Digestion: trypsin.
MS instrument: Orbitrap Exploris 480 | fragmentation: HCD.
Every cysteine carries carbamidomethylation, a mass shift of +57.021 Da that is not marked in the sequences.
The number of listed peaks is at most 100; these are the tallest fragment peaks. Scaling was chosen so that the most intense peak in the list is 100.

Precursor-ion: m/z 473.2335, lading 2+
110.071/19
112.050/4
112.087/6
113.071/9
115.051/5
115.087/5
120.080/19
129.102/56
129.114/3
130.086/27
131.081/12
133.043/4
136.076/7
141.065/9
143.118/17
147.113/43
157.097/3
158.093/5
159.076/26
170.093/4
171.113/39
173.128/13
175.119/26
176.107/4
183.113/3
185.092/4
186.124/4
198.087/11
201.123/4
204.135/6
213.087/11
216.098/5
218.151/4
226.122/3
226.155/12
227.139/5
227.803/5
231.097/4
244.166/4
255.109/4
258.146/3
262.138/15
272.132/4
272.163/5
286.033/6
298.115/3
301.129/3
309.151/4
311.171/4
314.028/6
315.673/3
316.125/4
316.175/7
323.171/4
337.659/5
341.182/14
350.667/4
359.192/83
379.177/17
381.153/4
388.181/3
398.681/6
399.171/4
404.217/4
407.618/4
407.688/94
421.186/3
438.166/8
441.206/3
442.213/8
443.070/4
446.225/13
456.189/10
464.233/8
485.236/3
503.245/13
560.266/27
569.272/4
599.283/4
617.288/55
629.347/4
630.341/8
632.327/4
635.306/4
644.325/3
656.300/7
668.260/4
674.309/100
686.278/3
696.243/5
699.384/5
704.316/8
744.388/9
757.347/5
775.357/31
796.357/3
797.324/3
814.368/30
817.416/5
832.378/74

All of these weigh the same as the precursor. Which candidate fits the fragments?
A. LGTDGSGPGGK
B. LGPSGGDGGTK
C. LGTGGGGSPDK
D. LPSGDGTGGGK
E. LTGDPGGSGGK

Best fit: C
The b and y ions that match come to 9 for A, 5 for B, 15 for C, 3 for D and 6 for E.

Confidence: confident
Peak assignments: 147.113 is y1, 262.138 is y2, 359.192 is y3, 446.225 is y4, 503.245 is y5, 560.266 is y6, 617.288 is y7, 309.151 is y7 2+, 674.309 is y8, 337.659 is y8 2+, 775.357 is y9, 388.181 is y9 2+, 832.378 is y10, 171.113 is b2, 272.163 is b3, 129.102 is y1-H2O, 130.086 is y1-NH3, 341.182 is y3-H2O, 485.236 is y5-H2O, 599.283 is y7-H2O, 656.300 is y8-H2O, 757.347 is y9-H2O, 379.177 is y9-H2O 2+, 814.368 is y10-H2O, 407.688 is y10-H2O 2+, 311.171 is b4-H2O, 569.272 is b8-H2O, 143.118 is a2, 244.166 is a3, 464.233 is p-H2O 2+, 115.051 is GG internal, 131.081 is GT-CO internal, 141.065 is GT-H2O internal, 157.097 is SP-CO internal, 159.076 is GT internal, 185.092 is SP internal, 198.087 is GTG-H2O internal, 213.087 is PD internal, 216.098 is GTG internal